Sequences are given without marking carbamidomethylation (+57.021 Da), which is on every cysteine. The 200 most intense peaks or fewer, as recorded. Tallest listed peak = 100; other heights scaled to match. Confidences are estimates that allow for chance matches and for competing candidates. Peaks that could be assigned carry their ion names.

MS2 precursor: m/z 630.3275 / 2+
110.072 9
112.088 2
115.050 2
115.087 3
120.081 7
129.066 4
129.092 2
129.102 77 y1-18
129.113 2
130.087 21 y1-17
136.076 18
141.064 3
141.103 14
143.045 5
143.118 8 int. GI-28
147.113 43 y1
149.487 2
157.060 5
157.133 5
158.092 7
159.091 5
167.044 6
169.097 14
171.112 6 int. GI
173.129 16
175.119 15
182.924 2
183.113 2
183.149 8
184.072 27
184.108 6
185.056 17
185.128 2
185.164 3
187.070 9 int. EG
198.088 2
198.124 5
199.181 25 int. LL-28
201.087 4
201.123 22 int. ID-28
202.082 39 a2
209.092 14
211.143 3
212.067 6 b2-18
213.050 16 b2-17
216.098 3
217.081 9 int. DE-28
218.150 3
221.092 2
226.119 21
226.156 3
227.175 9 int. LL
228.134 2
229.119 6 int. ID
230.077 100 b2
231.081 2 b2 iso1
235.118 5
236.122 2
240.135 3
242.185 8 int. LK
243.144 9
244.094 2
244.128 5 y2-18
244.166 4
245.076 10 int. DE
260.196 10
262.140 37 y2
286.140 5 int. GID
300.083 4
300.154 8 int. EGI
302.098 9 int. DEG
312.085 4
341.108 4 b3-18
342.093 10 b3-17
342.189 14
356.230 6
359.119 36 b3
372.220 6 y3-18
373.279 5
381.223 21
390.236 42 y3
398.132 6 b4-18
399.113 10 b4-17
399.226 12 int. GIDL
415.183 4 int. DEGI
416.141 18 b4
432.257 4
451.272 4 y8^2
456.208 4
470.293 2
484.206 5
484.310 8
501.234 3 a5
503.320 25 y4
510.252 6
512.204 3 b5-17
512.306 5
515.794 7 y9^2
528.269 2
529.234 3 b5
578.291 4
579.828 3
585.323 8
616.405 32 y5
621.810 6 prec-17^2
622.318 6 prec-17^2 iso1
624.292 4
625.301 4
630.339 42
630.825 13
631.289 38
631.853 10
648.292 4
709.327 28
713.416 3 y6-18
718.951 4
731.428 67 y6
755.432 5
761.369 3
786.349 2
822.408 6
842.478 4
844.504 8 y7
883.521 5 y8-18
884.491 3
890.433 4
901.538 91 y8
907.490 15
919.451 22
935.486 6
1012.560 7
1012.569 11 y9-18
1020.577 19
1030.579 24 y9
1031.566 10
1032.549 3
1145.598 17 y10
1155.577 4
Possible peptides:
- NDEGIDLLKDK - firm
Mass error: -0.0 ppm
Intensity explained: 58%
Backbone bonds with an ion: 10 of 10
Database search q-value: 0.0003
Measured neutral mass: 1258.640 Da

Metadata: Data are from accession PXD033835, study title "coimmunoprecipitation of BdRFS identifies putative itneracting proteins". The material is from Brachypodium distachyon. Enzyme: trypsin. Spectra were acquired on Q Exactive HF. Processing: isotope clusters collapsed and converted to charge 1; other peaks left as measured.